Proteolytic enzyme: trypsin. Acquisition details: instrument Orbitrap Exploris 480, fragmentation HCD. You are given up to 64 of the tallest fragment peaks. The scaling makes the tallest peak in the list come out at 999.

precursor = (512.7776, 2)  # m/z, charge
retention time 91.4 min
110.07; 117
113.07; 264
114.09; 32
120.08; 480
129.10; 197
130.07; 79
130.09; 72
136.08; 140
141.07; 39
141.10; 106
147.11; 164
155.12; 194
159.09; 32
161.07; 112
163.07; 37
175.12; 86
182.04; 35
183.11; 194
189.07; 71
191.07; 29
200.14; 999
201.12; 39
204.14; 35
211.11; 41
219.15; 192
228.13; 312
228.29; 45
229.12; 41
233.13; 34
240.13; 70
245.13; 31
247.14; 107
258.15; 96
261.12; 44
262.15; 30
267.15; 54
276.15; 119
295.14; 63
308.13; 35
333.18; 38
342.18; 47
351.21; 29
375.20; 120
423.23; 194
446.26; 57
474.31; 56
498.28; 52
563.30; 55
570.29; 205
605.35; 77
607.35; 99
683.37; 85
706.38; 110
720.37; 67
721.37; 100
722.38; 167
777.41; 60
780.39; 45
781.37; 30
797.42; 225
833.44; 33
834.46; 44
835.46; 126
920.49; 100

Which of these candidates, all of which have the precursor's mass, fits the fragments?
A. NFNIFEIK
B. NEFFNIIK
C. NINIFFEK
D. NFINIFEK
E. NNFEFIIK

C (NINIFFEK). Matched b and y ion counts: 1 for A, 1 for B, 8 for C, 4 for D and 1 for E.

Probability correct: 0.99
Interpreted peaks: F immonium at 120.08, y1-H2O at 129.10, y1-NH3 at 130.09, y1 at 147.11, a2 at 200.14, b2-NH3 at 211.11, b2 at 228.13, y2-H2O at 258.15, internal FF-CO at 267.15, y2 at 276.15, internal FF at 295.14, b3 at 342.18, y3 at 423.23, y4 at 570.29, y5 at 683.37, y6-NH3 at 780.39, y6 at 797.42